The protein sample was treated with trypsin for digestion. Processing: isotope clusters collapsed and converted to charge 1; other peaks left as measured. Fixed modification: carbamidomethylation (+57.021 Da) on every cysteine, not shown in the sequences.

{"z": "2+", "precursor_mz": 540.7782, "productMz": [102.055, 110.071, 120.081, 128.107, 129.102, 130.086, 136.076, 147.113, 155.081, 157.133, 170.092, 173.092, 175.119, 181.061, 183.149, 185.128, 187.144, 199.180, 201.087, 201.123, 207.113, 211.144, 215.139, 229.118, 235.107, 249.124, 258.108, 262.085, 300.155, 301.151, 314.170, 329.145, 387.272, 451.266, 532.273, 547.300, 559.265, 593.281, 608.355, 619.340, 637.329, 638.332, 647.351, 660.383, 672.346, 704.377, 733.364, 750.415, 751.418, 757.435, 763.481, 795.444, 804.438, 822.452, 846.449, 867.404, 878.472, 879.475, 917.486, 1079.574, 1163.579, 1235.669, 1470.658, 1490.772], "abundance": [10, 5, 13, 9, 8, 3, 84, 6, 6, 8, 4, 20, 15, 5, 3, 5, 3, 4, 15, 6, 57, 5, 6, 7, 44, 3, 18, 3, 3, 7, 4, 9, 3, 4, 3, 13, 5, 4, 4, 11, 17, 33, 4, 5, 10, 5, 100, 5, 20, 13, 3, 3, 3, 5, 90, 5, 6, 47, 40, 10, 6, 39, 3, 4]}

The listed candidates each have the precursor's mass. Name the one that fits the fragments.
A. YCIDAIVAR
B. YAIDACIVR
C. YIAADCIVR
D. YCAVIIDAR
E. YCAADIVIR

YAIDACIVR, choice B. b and y ions with a match: 2 for A, 7 for B, 5 for C, 2 for D and 3 for E.

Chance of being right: 0.95
Annotation:
175.119 y1
387.272 y3
547.300 y4
733.364 y6
846.449 y7
917.486 y8
235.107 b2
207.113 a2
157.133 internal AI-CO
185.128 internal AI
201.123 internal ID-CO
229.118 internal ID
300.155 internal AID
136.076 imm. Y